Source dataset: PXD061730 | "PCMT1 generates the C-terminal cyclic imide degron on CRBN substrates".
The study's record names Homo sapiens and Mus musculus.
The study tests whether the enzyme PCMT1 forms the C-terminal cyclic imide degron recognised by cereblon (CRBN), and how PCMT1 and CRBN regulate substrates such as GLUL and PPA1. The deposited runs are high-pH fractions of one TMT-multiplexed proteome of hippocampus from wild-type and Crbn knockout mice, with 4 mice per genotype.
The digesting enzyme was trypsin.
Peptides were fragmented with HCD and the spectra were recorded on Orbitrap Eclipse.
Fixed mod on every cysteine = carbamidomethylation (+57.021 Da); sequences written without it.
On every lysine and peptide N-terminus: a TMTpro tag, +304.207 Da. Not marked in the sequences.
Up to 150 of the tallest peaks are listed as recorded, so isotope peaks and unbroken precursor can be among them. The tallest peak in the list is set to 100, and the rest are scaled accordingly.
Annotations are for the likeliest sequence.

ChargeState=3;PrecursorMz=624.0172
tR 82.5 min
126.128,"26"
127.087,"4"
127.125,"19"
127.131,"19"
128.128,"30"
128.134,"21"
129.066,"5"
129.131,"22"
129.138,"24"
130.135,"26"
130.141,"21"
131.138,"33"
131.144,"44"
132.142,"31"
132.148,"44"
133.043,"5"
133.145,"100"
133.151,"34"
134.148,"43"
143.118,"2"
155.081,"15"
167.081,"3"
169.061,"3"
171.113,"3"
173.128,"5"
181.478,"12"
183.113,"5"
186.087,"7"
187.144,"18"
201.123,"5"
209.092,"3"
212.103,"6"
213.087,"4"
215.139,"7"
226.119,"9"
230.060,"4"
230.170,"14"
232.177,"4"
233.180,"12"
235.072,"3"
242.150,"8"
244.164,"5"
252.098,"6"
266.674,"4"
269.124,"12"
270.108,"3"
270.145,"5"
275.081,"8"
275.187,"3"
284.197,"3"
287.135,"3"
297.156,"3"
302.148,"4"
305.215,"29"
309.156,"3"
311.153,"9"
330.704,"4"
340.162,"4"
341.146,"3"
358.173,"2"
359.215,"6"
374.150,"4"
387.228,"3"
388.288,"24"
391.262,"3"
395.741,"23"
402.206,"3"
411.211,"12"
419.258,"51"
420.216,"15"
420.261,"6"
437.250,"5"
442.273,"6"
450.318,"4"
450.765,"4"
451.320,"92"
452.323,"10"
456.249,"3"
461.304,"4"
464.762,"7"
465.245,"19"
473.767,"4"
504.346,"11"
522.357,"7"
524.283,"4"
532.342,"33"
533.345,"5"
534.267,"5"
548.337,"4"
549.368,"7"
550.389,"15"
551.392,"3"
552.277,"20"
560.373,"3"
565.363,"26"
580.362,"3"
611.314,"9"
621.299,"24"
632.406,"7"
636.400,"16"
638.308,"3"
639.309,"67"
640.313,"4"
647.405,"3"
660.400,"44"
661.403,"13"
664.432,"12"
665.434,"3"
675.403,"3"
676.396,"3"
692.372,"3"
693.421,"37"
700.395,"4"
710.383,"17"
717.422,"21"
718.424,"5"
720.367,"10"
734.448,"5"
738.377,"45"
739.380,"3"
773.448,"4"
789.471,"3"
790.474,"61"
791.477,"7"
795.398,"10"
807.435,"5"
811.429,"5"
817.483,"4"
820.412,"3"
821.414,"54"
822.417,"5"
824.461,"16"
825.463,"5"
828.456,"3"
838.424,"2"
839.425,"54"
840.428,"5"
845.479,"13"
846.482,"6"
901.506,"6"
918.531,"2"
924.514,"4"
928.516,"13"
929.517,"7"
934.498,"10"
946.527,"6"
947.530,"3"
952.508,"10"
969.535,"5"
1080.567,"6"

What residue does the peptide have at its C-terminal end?
That is lysine (K).

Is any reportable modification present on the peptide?
No, none to report.

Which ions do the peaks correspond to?
| m/z | ion |
|---|---|
| 451.32 | y_1 |
| 565.36 | y_2 |
| 636.40 | y_3 |
| 693.42 | y_4 |
| 790.47 | y_5 |
| 395.74 | y_5²⁺ |
| 918.53 | y_6 |
| 465.25 | b_1 |
| 552.28 | b_2 |
| 639.31 | b_3 |
| 738.38 | b_4 |
| 839.43 | b_5 |
| 952.51 | b_6 |
| 1080.57 | b_7 |
| 548.34 | y_2-NH3 |
| 676.40 | y_4-NH3 |
| 773.45 | y_5-NH3 |
| 387.23 | y_5-NH3²⁺ |
| 901.51 | y_6-NH3 |
| 534.27 | b_2-H2O |
| 621.30 | b_3-H2O |
| 720.37 | b_4-H2O |
| 821.41 | b_5-H2O |
| 934.50 | b_6-H2O |
| 437.25 | a_1 |
| 524.28 | a_2 |
| 611.31 | a_3 |
| 710.38 | a_4 |
| 811.43 | a_5 |
| 924.51 | a_6 |
| 127.09 | int PG-CO |
| 129.07 | int GA |
| 155.08 | int PG |
| 173.13 | int VT-CO |
| 183.11 | int VT-H2O |
| 186.09 | int AN |
| 187.14 | int TL-CO |
| 201.12 | int VT |
| 215.14 | int TL |
| 226.12 | int QP |
| 242.15 | int LQ |
| 340.16 | int PGAN |
| 133.04 | immonium C(cam) |
| 305.22 | cleaved tag |
| 126.13 | reporter ion |
| 127.13 | reporter ion |
| 127.13 | reporter ion |
| 128.13 | reporter ion |
| 128.13 | reporter ion |
| 129.13 | reporter ion |
| 129.14 | reporter ion |
| 130.14 | reporter ion |
| 130.14 | reporter ion |
| 131.14 | reporter ion |
| 131.14 | reporter ion |
| 132.14 | reporter ion |
| 132.15 | reporter ion |
| 133.15 | reporter ion |
| 133.15 | reporter ion |
| 134.15 | reporter ion |
| 452.32 | y_1 M+1 |
| 640.31 | b_3 M+1 |
| 739.38 | b_4 M+1 |
| 791.48 | y_5 M+1 |
| 822.42 | b_5-H2O M+1 |
| 840.43 | b_5 M+1 |

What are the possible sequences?
CSSVTLQPGANK (0.99)

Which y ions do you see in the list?
y1, y2, y3, y4, y5 and y6.